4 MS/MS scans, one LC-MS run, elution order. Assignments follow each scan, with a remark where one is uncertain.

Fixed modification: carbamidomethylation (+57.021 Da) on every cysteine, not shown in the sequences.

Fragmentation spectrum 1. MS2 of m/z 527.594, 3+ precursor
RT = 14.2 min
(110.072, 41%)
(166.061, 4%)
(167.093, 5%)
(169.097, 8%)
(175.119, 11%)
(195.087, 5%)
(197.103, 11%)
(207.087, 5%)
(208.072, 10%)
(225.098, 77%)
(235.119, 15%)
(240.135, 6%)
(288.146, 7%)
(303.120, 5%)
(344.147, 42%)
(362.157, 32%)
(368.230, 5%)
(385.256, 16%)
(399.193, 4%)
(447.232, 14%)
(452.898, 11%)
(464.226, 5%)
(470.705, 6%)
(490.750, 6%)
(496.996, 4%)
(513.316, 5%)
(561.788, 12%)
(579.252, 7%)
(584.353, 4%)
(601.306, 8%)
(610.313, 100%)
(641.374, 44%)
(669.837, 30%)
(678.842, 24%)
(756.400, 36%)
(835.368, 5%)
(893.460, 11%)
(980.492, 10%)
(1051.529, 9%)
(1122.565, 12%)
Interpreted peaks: y1 +R 175.12, y3 +PL 385.26, y4 +Q 513.32, y5 +A 584.35, y6 +G 641.37, y7 +D 756.40, y8 +H 893.46, y8++ 447.23, y9 +S 980.49, y9++ 490.75, y10 +A 1051.53, y11 +A 1122.57, y11++ 561.79, y12++ +P 610.31, y13++ +H 678.84, y13+++ 452.90, b2 +SH 225.10, b3 +H 362.16, b9++ 470.71, y3-NH3 368.23, y12-H2O++ 601.31, y13-H2O++ 669.84, b2-H2O 207.09, b3-H2O 344.15, a2 197.10, internal-PA 169.10, internal-HP 235.12, internal-PAA 240.14, internal-PAASH 464.23, internal-PAASHD 579.25, immonium H 110.07
Peptide call: SHHPAASHDGAQPLR, probability 99%
Observed mass: 1579.760 Da

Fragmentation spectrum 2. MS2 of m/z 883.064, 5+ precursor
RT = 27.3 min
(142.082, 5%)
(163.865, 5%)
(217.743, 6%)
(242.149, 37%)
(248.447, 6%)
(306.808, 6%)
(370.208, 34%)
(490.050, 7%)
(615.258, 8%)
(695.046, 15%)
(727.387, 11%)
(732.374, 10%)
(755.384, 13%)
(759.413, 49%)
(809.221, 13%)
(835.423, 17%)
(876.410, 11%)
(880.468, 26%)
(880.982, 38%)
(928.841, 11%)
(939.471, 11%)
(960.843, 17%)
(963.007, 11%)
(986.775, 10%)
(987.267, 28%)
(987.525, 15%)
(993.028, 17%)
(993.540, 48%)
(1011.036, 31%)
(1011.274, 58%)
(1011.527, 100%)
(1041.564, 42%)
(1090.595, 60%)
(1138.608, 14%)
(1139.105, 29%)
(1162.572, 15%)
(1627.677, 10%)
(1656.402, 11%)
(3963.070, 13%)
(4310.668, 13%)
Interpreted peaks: y8 1011.53, y12++ 732.37, y15++ +PAK 880.47, y17++ +PQ 993.03, y18++ +P 1041.56, y20++ +PP 1138.61, y20+++ 759.41, y26+++ 960.84, b2 +IQ 242.15, b3 +Q 370.21, y20++ M+1 1139.11
Peptide call: IQQPPPPQGQQPPHPPPGQQPPPPQPAKPQQVIQHHHSPR via the M+1 peak, probability 60%; alternatively anything else, probability 40%
Observed mass: 4410.284 Da (M+1 peak)

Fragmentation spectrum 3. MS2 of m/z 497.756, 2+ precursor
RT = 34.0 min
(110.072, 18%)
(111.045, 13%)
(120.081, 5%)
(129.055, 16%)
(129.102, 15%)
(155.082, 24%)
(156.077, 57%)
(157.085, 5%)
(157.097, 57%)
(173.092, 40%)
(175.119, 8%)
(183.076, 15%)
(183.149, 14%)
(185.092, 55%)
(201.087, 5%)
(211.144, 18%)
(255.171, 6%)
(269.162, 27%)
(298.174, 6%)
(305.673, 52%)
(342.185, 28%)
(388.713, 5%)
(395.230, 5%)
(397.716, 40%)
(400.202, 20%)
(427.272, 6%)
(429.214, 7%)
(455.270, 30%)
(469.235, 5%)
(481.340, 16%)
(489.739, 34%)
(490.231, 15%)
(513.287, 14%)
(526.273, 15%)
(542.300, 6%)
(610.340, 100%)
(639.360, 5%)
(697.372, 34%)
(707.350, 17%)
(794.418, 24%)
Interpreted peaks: y1 +H 156.08, y2 +I 269.16, y3 +M 400.20, y4 +L 513.29, y5 +P 610.34, y5++ 305.67, y6 +S 697.37, y7 +P 794.42, y7++ 397.72, b2 +EA 201.09, y7-H2O++ 388.71, b2-H2O 183.08, a2 173.09, internal-PS-CO 157.10, internal-PL-CO 183.15, internal-PS 185.09, internal-PL 211.14, internal-SPL 298.17, internal-PLM 342.19, internal-PSPL 395.23, internal-SPLM 429.21, internal-PLMI 455.27, internal-PSPLM 526.27, immonium H 110.07
Peptide call: EAPSPLMIH, probability 99%
Protein: Bromodomain-containing protein 4 (BRD4, O60885)
Observed mass: 993.497 Da

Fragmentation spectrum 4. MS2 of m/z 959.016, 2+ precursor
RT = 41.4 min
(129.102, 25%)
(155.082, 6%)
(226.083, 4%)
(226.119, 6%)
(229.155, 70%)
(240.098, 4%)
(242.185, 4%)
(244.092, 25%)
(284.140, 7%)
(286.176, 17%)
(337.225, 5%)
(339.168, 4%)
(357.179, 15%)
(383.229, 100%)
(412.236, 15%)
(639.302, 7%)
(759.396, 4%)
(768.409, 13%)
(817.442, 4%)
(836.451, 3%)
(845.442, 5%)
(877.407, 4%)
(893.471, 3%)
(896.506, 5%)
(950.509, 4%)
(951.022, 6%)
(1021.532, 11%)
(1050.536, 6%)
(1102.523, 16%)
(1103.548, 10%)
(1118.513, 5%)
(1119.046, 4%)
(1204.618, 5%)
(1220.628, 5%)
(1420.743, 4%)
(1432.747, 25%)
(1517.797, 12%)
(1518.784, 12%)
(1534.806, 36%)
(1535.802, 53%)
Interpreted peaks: y2 +PL 229.16, y3 +G 286.18, y4 +P 383.23, y10 1021.53, y13 +PWK 1432.75, b2 +EN 244.09, b3 +L 357.18, b6 +KPW 768.41, b7 +K 896.51, b12 1420.74, b13 +N 1534.81, b16++ +PGP 893.47, b2-H2O 226.08, b3-H2O 339.17, b13-NH3 1517.80, b13-NH3++ 759.40, precursor-NH3++ 950.51, internal-PG 155.08, internal-LK 242.19, internal-PW 284.14, internal-KPW 412.24, b13 M+1 1535.80
Peptide call: ENLKPWKPRAEANPGPL, probability 90%
Observed mass: 1916.017 Da

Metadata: The sample material stems from Homo sapiens. Fragmentation mode: HCD.